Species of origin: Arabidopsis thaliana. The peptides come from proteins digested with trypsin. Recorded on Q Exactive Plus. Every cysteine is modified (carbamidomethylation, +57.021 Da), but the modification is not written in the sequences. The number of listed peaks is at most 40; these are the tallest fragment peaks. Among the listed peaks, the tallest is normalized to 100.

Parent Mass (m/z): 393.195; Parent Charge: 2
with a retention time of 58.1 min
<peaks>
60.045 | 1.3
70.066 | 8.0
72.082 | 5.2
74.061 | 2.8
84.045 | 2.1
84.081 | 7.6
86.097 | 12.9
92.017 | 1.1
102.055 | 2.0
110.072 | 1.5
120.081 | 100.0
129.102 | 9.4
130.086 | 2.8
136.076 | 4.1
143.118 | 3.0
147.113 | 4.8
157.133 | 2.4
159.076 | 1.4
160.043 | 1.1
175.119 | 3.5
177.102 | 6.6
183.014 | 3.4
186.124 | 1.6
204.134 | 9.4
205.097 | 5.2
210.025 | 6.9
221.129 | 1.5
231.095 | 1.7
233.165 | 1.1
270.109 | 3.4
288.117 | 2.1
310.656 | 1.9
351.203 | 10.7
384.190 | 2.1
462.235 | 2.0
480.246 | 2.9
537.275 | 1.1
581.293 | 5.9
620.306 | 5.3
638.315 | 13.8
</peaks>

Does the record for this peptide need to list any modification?
No modifications to list.

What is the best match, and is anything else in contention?
FGTEFGK
Confidence: 0.99

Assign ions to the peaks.
* 74.061 = immonium T
* 84.045 = immonium E-H2O
* 84.081 = immonium K-NH3
* 102.055 = immonium E
* 120.081 = immonium F
* 129.102 = y1-H2O+
* 130.086 = y1-NH3+
* 147.113 = y1+
* 159.076 = internal GT
* 177.102 = a2+
* 186.124 = y2-H2O+
* 204.134 = y2+
* 205.097 = b2+
* 270.109 = internal GTE-H2O
* 288.117 = internal GTE
* 310.656 = y6-H2O++
* 351.203 = y3+
* 384.190 = p-H2O++
* 462.235 = y4-H2O+
* 480.246 = y4+
* 581.293 = y5+
* 620.306 = y6-H2O+
* 638.315 = y6+

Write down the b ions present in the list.
b2.

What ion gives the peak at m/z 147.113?
What appears at m/z 147.113 is y1+, namely the last residue (K), charge 1+.